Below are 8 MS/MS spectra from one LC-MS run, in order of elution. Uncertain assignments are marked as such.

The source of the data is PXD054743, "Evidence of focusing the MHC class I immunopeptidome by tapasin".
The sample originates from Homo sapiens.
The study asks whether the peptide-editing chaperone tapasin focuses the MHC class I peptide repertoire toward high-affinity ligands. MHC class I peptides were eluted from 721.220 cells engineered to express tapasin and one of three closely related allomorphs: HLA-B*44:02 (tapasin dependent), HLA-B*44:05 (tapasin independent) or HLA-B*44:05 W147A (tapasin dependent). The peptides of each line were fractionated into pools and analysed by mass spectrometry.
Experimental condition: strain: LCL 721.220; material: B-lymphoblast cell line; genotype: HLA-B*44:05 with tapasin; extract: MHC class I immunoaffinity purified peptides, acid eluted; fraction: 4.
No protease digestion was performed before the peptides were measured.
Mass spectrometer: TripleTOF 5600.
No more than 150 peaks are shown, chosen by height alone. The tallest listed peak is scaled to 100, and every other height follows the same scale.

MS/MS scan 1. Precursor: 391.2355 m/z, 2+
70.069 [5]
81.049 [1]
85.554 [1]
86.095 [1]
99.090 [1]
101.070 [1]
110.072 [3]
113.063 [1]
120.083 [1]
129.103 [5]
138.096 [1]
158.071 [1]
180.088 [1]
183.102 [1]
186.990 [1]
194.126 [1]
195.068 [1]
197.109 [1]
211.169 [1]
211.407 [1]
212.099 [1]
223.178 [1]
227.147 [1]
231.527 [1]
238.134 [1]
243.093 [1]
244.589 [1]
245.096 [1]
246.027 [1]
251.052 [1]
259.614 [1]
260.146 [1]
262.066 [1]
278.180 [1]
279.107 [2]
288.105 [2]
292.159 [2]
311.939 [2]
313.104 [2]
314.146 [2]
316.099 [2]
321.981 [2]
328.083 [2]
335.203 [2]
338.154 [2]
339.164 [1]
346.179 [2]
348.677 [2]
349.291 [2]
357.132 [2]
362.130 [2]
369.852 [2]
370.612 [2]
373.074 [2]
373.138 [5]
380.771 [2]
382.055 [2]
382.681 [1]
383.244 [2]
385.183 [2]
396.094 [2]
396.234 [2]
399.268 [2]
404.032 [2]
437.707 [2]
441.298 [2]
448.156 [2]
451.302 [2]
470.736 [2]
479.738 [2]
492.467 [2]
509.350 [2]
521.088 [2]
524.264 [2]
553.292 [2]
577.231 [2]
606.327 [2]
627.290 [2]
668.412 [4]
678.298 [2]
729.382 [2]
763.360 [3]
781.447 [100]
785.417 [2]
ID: not identified

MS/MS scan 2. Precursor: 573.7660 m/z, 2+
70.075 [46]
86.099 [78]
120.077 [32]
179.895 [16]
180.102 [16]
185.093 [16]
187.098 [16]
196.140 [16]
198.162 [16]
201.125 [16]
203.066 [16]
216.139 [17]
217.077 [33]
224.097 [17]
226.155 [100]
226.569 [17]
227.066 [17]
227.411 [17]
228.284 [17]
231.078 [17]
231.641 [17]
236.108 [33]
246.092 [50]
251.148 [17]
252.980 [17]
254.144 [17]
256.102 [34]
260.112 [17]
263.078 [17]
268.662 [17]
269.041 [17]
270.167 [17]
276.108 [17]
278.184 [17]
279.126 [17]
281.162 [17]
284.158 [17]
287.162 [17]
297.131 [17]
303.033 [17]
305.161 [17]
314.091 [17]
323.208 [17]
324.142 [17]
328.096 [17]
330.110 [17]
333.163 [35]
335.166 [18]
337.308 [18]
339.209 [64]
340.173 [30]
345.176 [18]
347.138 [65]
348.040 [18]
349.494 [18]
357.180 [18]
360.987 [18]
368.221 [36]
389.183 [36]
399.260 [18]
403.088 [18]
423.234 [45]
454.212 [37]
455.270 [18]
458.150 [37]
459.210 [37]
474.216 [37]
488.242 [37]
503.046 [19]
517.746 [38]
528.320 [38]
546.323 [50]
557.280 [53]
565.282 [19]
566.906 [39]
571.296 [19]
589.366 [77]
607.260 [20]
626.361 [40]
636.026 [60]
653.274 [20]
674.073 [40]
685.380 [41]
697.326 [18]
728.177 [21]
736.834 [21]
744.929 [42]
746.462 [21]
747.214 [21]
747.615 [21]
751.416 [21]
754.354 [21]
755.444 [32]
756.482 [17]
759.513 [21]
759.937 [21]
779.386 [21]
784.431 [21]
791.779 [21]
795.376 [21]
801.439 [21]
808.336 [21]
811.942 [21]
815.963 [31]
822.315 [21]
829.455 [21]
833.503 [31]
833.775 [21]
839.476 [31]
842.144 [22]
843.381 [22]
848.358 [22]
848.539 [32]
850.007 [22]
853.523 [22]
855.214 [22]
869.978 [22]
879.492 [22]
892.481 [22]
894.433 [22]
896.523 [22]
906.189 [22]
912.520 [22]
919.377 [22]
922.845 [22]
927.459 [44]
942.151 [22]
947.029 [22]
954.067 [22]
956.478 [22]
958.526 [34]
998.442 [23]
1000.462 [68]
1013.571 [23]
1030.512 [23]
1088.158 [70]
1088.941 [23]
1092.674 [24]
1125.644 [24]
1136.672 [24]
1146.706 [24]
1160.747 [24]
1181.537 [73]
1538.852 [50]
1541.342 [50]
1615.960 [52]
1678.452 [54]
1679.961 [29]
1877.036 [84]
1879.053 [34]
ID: unknown

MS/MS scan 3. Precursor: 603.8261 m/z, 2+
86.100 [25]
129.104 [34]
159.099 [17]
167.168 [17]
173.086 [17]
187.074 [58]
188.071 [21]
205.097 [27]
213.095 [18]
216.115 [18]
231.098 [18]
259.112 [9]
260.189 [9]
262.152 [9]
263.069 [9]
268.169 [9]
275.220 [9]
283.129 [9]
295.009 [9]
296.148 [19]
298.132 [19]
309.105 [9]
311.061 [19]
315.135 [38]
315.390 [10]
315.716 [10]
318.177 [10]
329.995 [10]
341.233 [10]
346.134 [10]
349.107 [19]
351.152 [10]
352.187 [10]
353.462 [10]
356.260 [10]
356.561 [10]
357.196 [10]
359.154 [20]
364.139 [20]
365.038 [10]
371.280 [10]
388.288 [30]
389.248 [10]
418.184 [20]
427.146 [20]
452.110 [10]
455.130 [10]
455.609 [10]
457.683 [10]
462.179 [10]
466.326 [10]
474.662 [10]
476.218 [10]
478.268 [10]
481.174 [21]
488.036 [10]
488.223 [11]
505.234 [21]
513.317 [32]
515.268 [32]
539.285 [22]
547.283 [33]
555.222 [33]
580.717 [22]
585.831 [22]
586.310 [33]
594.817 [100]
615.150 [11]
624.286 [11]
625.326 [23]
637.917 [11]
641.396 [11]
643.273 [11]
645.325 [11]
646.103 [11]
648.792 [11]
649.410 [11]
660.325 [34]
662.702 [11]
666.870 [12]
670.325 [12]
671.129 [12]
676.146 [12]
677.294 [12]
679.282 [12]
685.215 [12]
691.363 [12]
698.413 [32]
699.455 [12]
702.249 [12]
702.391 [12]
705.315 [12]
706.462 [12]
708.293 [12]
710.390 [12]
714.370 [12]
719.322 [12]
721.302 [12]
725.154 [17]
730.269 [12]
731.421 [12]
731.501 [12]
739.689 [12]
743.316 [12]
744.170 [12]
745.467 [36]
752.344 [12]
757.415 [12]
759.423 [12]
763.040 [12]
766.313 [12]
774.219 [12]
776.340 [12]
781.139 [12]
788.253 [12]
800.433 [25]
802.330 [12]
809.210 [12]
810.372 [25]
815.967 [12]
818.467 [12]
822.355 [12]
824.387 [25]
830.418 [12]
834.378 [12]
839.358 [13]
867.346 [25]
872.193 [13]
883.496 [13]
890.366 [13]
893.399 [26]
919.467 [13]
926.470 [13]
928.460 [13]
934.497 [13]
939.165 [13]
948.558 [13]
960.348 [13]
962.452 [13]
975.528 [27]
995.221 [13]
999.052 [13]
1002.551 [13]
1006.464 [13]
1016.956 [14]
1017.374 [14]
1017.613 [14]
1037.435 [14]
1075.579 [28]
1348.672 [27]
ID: unassigned

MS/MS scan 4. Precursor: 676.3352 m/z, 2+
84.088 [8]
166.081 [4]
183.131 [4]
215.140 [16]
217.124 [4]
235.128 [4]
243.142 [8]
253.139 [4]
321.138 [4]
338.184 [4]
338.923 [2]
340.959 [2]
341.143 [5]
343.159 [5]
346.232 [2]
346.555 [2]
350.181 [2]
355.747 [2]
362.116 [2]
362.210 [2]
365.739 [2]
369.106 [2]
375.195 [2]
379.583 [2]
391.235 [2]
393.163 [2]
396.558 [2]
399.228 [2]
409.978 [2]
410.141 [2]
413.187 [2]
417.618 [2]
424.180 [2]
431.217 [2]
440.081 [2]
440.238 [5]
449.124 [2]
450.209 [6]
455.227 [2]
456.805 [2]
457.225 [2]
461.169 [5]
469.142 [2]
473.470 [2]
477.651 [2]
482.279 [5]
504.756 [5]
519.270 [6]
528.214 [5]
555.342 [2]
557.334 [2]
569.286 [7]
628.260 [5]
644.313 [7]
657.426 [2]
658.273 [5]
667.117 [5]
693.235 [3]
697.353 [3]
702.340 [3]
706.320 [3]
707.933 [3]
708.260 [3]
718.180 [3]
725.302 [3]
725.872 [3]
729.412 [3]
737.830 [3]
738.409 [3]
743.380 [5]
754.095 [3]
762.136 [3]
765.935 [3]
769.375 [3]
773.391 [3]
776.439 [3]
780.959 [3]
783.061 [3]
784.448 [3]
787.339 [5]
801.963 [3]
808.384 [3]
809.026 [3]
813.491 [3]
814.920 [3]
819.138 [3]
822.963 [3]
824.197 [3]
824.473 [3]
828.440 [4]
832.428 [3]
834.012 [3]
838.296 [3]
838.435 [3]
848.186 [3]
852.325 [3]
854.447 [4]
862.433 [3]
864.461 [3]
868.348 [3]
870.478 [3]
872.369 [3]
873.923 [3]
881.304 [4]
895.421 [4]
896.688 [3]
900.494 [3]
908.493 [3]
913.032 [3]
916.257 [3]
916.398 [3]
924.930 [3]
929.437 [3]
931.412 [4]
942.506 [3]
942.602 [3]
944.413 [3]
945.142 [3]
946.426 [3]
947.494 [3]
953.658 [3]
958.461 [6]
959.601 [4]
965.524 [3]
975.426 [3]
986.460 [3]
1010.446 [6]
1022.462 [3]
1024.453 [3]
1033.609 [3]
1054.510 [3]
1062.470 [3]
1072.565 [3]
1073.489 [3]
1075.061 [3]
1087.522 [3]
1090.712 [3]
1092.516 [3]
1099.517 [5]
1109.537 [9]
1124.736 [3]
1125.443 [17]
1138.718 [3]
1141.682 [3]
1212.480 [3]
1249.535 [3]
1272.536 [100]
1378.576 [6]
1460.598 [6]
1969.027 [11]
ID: IEVDSRVADNSF (prob. 50%) / another sequence or form (prob. 50%)
Assignments:
| m/z | ion |
|---|---|
| 808.384 | y7 |
| 895.421 | y8 |
| 1010.446 | y9 |
| 1109.537 | y10 |
| 457.225 | b4 |
| 870.478 | b8 |
| 1099.517 | b10 |
| 1092.516 | y10-NH3 |
| 215.140 | a2 |

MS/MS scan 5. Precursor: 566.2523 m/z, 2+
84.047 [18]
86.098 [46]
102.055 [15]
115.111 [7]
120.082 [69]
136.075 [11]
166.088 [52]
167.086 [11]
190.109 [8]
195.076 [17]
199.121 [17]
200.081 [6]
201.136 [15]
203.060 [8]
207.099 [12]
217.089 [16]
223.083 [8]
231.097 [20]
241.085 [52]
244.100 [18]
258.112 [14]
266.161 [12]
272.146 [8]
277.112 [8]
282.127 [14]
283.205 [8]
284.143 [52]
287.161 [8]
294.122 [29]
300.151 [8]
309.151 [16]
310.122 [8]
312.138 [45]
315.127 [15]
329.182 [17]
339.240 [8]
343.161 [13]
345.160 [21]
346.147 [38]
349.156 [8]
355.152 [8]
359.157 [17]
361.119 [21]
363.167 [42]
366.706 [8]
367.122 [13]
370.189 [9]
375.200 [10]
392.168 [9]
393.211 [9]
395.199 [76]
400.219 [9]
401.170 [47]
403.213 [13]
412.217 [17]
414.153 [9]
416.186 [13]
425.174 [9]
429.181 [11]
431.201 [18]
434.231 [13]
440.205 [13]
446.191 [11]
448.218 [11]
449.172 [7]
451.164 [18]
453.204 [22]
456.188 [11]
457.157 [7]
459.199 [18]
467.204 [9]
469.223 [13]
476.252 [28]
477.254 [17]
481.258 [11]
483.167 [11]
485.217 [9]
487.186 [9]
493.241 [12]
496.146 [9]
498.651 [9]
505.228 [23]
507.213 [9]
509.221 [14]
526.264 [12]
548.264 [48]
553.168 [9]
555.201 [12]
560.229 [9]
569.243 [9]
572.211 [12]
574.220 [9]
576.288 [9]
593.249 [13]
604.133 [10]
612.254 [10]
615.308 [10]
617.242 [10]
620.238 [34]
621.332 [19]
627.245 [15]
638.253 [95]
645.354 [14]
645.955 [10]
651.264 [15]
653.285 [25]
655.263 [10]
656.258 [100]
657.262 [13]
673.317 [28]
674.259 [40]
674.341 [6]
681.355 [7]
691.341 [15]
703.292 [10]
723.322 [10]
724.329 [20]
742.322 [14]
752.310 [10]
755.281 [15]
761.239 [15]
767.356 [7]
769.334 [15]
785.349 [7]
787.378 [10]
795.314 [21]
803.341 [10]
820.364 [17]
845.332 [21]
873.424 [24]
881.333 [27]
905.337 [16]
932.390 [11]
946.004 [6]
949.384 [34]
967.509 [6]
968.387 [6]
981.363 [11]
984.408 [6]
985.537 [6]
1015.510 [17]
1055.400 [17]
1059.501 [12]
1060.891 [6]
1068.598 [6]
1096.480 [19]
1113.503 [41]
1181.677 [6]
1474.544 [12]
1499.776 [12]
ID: unknown

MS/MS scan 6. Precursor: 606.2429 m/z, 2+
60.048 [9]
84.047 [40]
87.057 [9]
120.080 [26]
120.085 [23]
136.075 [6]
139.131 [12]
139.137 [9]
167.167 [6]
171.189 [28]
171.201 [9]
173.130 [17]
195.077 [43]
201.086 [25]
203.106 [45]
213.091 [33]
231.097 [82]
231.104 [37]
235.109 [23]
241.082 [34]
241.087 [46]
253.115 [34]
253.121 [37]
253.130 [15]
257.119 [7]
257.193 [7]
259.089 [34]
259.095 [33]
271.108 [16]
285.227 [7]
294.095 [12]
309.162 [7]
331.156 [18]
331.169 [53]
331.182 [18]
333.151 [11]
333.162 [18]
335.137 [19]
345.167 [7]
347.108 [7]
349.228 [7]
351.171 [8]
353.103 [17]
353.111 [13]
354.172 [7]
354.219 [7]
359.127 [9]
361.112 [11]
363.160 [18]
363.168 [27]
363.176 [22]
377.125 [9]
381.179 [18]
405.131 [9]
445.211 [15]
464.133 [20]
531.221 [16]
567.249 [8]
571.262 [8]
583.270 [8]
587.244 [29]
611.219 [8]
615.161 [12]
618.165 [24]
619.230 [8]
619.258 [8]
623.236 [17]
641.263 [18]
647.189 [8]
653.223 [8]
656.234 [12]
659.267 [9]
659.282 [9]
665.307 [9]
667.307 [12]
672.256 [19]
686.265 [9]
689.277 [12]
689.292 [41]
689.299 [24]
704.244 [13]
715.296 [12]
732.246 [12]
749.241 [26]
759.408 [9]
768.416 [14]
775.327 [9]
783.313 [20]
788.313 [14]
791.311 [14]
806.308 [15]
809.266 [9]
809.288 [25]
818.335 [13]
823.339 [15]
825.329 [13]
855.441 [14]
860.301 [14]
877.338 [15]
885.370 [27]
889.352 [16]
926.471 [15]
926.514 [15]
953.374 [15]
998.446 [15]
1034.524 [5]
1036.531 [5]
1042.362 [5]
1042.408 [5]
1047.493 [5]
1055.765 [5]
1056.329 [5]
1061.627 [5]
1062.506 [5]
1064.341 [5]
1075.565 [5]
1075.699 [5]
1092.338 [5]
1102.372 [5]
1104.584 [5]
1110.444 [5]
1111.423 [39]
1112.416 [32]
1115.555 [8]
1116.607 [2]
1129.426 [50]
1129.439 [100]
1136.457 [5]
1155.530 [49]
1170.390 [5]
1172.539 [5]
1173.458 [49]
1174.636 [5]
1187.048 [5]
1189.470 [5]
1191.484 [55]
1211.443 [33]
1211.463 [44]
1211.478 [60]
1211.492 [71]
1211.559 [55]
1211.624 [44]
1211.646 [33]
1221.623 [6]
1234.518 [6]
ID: no peptide assigned

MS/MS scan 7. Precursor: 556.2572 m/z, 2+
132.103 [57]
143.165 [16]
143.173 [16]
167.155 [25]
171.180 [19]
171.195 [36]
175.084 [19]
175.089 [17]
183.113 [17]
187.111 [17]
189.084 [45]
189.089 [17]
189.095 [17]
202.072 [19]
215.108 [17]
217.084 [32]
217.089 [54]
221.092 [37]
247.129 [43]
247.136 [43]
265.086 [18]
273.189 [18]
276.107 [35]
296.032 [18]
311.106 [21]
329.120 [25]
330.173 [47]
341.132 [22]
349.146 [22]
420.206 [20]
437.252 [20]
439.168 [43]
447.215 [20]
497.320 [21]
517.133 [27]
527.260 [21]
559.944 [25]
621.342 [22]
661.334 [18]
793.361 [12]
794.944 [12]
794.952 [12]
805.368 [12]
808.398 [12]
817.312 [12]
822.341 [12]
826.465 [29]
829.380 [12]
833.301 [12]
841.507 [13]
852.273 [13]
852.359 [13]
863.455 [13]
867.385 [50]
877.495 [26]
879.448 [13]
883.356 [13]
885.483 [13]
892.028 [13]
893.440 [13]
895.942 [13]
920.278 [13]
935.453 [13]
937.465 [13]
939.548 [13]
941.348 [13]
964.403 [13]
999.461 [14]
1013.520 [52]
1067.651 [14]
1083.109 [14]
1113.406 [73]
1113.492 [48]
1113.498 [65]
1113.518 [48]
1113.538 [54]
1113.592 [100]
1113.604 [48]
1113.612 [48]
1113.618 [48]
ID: no peptide assigned

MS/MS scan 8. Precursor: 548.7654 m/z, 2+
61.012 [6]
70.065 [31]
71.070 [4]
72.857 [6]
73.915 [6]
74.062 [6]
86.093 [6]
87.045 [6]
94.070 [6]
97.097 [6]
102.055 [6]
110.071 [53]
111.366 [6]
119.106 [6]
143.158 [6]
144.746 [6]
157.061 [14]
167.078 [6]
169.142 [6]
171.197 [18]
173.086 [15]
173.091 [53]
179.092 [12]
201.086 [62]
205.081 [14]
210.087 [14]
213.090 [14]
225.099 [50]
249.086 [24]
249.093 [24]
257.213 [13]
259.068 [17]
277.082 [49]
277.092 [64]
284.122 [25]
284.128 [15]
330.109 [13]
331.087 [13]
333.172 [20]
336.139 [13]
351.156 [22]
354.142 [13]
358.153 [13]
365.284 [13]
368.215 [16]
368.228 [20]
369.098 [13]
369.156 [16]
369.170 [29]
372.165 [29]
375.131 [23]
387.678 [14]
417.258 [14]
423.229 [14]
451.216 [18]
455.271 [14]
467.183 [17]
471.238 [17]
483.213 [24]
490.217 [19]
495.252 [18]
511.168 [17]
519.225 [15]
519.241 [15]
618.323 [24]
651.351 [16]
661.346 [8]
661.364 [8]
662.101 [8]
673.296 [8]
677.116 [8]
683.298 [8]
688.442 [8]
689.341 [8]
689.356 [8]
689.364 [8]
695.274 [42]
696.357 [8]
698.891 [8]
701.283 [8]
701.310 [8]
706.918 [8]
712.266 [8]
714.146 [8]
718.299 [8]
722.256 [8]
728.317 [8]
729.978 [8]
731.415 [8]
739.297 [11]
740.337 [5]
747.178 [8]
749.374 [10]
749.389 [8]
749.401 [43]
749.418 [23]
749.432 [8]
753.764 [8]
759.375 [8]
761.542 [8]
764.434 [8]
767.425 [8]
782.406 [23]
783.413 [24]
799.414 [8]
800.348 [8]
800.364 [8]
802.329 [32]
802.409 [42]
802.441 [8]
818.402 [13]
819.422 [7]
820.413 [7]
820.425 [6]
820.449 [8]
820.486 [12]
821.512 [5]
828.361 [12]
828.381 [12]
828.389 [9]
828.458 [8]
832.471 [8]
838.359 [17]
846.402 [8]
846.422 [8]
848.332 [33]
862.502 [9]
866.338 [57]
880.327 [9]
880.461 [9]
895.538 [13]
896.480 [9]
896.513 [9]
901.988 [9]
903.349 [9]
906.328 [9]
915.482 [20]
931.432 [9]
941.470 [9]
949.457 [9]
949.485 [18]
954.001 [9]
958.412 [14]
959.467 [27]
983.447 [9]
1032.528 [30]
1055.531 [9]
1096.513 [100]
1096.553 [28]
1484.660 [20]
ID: M[+15.9949]EAFFSHVL (prob. 80%) / another sequence or form (prob. 20%)
Assignments:
| m/z | ion |
|---|---|
| 368.228 | y3 |
| 749.401 | y6 |
| 820.449 | y7 |
| 949.485 | y8 |
| 277.082 | b2 |
| 866.338 | b7 |
| 483.213 | b8(2+) |
| 802.409 | y7-H2O |
| 284.122 | b3-CH4SO |
| 330.109 | b3-H2O |
| 848.332 | b7-H2O |
| 249.093 | a2 |
| 838.359 | a7 |
| 1096.513 | precursor |
| 102.055 | Imm-E |
| 110.071 | Imm-H |